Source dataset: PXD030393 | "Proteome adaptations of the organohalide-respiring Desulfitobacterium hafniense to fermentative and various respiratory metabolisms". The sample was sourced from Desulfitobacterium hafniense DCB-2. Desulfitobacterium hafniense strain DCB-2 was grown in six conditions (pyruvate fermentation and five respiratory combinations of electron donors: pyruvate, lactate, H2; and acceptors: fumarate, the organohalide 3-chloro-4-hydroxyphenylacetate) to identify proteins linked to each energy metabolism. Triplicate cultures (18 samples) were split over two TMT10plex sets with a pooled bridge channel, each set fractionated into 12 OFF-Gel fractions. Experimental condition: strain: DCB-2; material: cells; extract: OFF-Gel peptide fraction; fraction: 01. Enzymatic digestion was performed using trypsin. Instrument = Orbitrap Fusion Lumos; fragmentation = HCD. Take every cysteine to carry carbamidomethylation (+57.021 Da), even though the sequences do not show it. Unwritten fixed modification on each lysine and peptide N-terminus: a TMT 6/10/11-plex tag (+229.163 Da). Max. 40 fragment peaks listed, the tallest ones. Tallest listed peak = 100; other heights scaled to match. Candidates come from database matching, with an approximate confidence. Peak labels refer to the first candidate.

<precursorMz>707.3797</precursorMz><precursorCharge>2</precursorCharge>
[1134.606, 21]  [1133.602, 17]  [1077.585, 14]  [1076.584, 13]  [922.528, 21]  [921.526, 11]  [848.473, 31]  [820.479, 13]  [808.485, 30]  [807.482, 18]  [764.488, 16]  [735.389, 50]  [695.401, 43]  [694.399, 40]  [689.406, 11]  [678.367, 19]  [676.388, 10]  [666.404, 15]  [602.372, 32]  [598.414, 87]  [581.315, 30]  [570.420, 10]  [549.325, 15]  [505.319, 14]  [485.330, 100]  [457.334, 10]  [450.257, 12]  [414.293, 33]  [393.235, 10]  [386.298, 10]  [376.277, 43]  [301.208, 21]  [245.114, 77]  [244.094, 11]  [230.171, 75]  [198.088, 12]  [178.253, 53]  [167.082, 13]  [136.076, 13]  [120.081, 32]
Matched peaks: 245.114 -> y2 +PE, 393.235 -> b1 +Y, 581.315 -> b3 +TS, 694.399 -> b4 +L, 807.482 -> b5 +I, 921.526 -> b6 +N, 676.388 -> b4-H2O, 666.404 -> a4, 120.081 -> immonium F, 136.076 -> immonium Y, 230.171 -> whole tag
Rank 1: YTSLINTFPE
Chance of being right: 0.99
Not ruled out: none in contention
Modified residues: only the fixed ones; Monoisotopic mass: 1412.7390 Da; Precursor mass error: +4.1 ppm; Intensity explained: 30%; Bond coverage: 6 of 9; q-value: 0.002; Protein: Pyruvate:ferredoxin oxidoreductase (Dhaf_0054, B8FY18); Residues the ladder does not order: T2-S3, T7-F8, P9-E10